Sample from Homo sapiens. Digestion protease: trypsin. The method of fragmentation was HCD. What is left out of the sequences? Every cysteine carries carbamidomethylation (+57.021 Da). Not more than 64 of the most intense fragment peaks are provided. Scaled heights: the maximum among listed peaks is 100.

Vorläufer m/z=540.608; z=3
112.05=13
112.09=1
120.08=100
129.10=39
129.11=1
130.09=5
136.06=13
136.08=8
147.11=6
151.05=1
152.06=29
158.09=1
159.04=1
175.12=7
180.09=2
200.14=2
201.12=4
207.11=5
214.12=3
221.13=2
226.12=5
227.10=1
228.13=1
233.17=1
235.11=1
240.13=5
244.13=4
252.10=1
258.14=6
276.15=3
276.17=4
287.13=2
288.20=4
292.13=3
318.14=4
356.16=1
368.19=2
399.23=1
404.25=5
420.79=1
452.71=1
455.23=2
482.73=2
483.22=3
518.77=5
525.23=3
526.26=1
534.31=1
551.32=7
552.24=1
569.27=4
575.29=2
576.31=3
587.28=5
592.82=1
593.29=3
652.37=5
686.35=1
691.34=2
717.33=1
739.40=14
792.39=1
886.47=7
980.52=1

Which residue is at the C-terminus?
That is lysine (K).

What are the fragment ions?
Imm-F: 120.08
y1-H2O: 129.10
y1-NH3: 130.09
y1: 147.11
b1: 159.04
internal SF-CO: 207.11
internal VN: 214.12
internal SF: 235.11
y2-H2O: 258.14
y2: 276.15
internal FK: 276.17
b2: 287.13
b3-H2O: 368.19
y3: 404.25
b4-NH3: 483.22
y4: 551.32
b5-H2O: 569.27
b5: 587.28
y5: 652.37
b6-NH3: 717.33
y6: 739.40
y7: 886.47

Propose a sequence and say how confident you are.
1) (+43.01)-DKVNSFFSTFKEK: 0.99